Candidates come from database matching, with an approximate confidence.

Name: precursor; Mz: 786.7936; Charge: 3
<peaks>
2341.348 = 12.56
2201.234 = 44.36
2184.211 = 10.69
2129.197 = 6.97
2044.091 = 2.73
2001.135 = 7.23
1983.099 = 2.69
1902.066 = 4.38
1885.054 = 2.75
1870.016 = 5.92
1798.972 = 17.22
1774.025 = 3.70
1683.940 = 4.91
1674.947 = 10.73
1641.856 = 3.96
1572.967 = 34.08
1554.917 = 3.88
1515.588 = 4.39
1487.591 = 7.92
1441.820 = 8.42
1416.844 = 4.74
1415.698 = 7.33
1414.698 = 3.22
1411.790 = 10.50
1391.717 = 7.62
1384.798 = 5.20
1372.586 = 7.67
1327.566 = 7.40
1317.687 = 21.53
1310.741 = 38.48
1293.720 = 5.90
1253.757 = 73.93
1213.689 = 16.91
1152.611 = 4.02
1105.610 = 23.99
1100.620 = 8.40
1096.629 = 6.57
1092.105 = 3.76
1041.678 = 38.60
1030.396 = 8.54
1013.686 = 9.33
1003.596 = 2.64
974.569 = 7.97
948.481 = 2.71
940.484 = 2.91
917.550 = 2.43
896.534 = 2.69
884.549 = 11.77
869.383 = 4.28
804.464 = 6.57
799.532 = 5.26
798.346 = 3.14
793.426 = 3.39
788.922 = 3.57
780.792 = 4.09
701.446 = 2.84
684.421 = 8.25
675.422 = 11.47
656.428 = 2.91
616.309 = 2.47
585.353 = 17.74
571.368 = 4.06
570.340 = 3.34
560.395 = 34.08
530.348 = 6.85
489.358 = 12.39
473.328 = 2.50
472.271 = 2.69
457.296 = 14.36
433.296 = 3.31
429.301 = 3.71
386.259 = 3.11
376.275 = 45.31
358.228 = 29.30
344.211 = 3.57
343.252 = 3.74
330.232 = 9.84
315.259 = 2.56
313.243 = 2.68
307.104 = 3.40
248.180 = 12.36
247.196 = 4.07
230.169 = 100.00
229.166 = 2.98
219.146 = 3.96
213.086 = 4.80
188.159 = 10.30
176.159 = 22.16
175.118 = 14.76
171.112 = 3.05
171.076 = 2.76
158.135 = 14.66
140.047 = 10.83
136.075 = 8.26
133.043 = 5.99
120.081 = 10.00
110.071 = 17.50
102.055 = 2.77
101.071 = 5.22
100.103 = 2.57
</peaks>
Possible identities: {"(tmt)-QVQVK(tmt)PDMGLEDALK(tmt)": "99%"}
Modified residues: a TMT 6/10/11-plex tag on the N-terminus, a TMT 6/10/11-plex tag on K5 and a TMT 6/10/11-plex tag on K15; Monoisotopic mass: 2357.3597 Da; Mass error: -0.3 ppm; Explained intensity: 54%; Bonds covered: 13 of 14; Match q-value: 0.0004; Organism: Nematostella vectensis; Observed mass: 2357.359 Da; Order taken from the database: P6-D7
Ion assignments: imm(Q) at 101.071; imm(E) at 102.055; int. GL at 171.112; int. PD at 213.086; intact tag at 230.169; a1 at 330.232; b1 at 358.228; y1 at 376.275; a2 at 429.301; b2 at 457.296; y2 at 489.358; y3 at 560.395; int. K(tmt)PD at 570.340; b3 at 585.353; a4 at 656.428; y4 at 675.422; b4 at 684.421; p-H2O+++ at 780.792; y5 at 804.464; y6 at 917.550; y7 at 974.569; a5 at 1013.686; b5 at 1041.678; y8 at 1105.610; b7 at 1253.757; y10 at 1317.687; b8 at 1384.798; b9 at 1441.820; b10 at 1554.917; y11 at 1674.947; b11 at 1683.940; y12 at 1774.025; b12 at 1798.972; b13 at 1870.016; y13-NH3 at 1885.054; y13 at 1902.066; b14 at 1983.099; y14 at 2001.135

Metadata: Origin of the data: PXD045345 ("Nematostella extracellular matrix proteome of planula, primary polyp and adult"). The sample was sourced from Nematostella vectensis. Experimental condition: material: decellularized mesoglea (extracellular matrix). Digestion enzyme: trypsin. Acquired on Q Exactive.